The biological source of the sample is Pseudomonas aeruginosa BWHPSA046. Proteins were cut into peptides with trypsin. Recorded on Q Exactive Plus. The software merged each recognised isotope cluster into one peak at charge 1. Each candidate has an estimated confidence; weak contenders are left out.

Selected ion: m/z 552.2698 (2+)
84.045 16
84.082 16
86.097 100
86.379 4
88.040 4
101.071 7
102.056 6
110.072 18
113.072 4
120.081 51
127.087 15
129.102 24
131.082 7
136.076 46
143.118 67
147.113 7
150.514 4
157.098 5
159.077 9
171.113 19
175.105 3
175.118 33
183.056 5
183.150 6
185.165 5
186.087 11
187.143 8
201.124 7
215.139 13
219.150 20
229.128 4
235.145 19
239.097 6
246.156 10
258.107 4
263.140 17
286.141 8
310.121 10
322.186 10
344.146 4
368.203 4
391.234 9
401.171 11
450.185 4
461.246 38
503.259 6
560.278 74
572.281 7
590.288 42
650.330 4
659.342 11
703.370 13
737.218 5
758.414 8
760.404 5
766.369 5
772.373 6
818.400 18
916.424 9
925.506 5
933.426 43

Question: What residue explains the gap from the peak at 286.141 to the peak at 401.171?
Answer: It works out to 115.030, which fits aspartate (D) (residue mass 115.027).

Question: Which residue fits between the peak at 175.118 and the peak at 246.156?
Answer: The spacing of 71.038 matches alanine (A), whose residue mass is 71.037.

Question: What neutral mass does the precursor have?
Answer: The calculation (m/z − 1.00728) × 2 returns 1102.525 Da.

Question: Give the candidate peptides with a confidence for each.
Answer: GLDDLEGSAAR, 0.99

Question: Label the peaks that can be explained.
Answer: y1 = 175.118 | y2 = 246.156 | y5 = 461.246 | y6 = 590.288 | y7 = 703.370 | y8 = 818.400 | y9 = 933.426 | b2 = 171.113 | b3 = 286.141 | b4 = 401.171 | y2-NH3 = 229.128 | y6-H2O = 572.281 | a2 = 143.118 | internal SA-CO = 131.082 | internal SA = 159.077 | internal LDD = 344.146 | imm(E-H2O) = 84.045 | imm(L/I) = 86.097 | imm(D) = 88.040 | imm(E) = 102.056